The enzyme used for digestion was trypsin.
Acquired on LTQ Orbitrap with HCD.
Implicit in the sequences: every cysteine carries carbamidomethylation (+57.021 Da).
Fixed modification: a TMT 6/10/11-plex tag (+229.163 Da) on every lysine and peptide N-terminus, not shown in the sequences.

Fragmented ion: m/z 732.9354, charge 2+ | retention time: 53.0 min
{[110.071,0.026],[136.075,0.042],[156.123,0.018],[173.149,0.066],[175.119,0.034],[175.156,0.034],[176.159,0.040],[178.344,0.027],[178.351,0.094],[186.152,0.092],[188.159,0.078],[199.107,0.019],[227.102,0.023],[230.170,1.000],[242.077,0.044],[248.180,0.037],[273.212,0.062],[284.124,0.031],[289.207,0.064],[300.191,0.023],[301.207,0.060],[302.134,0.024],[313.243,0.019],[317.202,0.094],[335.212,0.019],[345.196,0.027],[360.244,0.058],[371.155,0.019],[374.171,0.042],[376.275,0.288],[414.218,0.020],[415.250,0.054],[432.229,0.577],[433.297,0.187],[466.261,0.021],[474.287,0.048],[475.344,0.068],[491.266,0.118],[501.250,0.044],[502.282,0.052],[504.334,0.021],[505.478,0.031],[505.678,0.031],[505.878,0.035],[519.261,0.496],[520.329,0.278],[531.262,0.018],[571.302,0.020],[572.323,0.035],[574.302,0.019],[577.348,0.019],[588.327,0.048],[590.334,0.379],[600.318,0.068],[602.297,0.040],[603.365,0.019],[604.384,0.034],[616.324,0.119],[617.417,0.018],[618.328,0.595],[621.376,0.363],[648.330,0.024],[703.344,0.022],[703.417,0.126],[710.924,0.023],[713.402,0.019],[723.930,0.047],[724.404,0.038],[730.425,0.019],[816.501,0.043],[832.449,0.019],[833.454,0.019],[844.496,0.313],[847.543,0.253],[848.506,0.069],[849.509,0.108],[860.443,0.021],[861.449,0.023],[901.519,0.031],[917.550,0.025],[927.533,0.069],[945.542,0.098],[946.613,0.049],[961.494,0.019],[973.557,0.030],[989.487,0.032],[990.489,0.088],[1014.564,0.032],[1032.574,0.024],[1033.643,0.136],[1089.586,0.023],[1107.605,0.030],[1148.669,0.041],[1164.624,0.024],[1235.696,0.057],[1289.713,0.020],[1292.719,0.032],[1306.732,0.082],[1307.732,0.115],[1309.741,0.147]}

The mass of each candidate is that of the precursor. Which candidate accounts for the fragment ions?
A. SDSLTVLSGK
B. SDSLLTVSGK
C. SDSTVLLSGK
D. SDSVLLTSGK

SDSVLLTSGK, listed as D. Looking at matched b and y ions, we get 13 for A, 12 for B, 13 for C and 15 for D.

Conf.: 0.99
Fragment matches:
- 230.170: cleaved tag
- 284.124: internal-DSV-H2O
- 289.207: a1
- 300.191: internal-SVL
- 302.134: internal-DSV
- 317.202: b1
- 376.275: y1
- 414.218: b2-H2O
- 432.229: b2
- 433.297: y2
- 491.266: a3
- 501.250: b3-H2O
- 519.261: b3
- 520.329: y3
- 590.334: a4
- 600.318: b4-H2O
- 603.365: y4-H2O
- 618.328: b4
- 621.376: y4
- 713.402: b5-H2O
- 723.930: precursor-H2O++
- 816.501: a6
- 844.496: b6
- 847.543: y6
- 917.550: a7
- 927.533: b7-H2O
- 945.542: b7
- 946.613: y7
- 1014.564: b8-H2O
- 1032.574: b8
- 1033.643: y8
- 1148.669: y9